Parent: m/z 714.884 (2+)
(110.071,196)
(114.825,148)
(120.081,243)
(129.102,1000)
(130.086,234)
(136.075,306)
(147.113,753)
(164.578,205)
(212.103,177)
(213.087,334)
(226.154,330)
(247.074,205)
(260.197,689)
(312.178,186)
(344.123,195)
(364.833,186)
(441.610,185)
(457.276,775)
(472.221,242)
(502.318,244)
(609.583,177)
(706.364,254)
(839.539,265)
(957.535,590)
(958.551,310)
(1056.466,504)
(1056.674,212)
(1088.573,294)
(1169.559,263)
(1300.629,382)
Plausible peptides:
1) KPDMPNMLEILK (confidence 0.99)
Formula: C63H109N15O18S2 | Theoretical neutral mass: 1427.7516 Da | Matched intensity: 66% | Cleavages seen: 8 of 11 | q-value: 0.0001 | From protein: Mitochondrial fission regulator 1 (Mtfr1, Q99MB2) | Precursor neutral mass: 1427.753 Da
Marked peaks: 129.102 y1-H2O | 130.086 y1-NH3 | 147.113 y1 | 212.103 internal PN | 213.087 internal PD | 226.154 b2 | 247.074 internal DM | 260.197 y2 | 344.123 internal PDM | 472.221 b4 | 502.318 y4 | 706.364 prec-NH3++ | 957.535 y8 | 1056.466 b9 | 1088.573 y9 | 1169.559 b10 | 1300.629 y11

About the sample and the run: In terms of species, the sample is from Mus musculus. Streptavidin bead pull-down of biotinylated proteins from TurboID-MFN2 expressing cells; LC-MS/MS on Q Exactive. The sample: strain: B16F10; material: cells; genotype: stable expression of TurboID-MFN2; extract: streptavidin pull-down of biotinylated proteins. Digestion: trypsin. Instrument and fragmentation method: Q Exactive, HCD.